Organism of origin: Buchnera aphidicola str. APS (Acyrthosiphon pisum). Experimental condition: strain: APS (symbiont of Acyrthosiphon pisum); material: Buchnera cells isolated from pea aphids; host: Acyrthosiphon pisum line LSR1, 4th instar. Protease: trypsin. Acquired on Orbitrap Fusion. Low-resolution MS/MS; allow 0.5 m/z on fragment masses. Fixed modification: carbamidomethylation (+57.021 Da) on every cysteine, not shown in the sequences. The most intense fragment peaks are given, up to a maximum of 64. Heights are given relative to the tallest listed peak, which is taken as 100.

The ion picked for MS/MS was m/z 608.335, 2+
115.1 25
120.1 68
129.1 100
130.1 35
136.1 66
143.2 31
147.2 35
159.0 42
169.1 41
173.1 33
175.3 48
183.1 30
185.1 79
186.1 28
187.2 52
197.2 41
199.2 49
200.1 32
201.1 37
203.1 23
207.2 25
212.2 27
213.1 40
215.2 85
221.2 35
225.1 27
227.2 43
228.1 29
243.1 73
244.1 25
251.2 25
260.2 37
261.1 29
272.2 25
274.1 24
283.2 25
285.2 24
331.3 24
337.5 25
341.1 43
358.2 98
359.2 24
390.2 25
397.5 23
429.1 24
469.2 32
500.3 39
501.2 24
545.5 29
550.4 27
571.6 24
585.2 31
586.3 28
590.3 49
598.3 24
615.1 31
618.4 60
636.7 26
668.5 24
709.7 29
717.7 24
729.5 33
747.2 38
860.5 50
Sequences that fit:
- ELIIEPYPNK 0.99
Mods: none; Chemical formula: C57H90N12O17; Intensity explained: 28%; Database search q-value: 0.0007; From protein: dCTP deaminase (dcd, P57209); Precursor neutral mass: 1214.655 Da; Order not fixed by the main ion series: E1-L2, P6-Y7, P8-N9
Assigned peaks:
129.1: y(1)-H2O
136.1: Imm-Y
147.2: y(1)
215.2: a(2)
225.1: b(2)-H2O
243.1: b(2)
358.2: y(3)
359.2: y(3) M+1
469.2: b(4)
598.3: b(5)
618.4: y(5)
860.5: y(7)